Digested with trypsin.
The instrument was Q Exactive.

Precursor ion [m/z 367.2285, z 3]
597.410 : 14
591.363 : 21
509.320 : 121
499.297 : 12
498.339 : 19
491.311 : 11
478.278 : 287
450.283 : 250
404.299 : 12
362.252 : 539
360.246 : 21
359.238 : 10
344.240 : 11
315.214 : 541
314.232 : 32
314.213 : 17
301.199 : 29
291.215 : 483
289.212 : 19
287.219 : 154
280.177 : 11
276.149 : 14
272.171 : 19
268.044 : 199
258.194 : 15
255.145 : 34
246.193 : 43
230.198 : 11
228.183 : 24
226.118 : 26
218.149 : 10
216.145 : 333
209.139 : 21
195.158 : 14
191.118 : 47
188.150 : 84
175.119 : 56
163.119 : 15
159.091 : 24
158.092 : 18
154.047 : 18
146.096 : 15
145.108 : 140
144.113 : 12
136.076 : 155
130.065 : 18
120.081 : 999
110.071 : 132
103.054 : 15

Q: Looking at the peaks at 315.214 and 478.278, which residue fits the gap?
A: It works out to 163.064, which fits tyrosine (Y) (residue mass 163.063).

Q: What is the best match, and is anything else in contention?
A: [+144.1021]-AVYIFAK[+144.1021] (98%)

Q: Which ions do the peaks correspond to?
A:
* 291.215 = y(1)
* 362.252 = y(2)
* 509.320 = y(3)
* 216.145 = b(1)
* 315.214 = b(2)
* 478.278 = b(3)
* 591.363 = b(4)
* 344.240 = y(2)-H2O
* 491.311 = y(3)-H2O
* 188.150 = a(1)
* 287.219 = a(2)
* 450.283 = a(3)
* 120.081 = imm F
* 136.076 = imm Y
* 145.108 = tag ion

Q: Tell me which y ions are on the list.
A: y1, y2 and y3.

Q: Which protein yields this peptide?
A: Glutathione S-transferase theta-2 (Gstt2, Q61133), residues 16 to 22; it is shared, with other genes numbering 2.

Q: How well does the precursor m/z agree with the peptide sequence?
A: With a calculated m/z of 367.2300, the error comes to -4.0 ppm.

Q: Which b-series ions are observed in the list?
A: b1, b2, b3 and b4.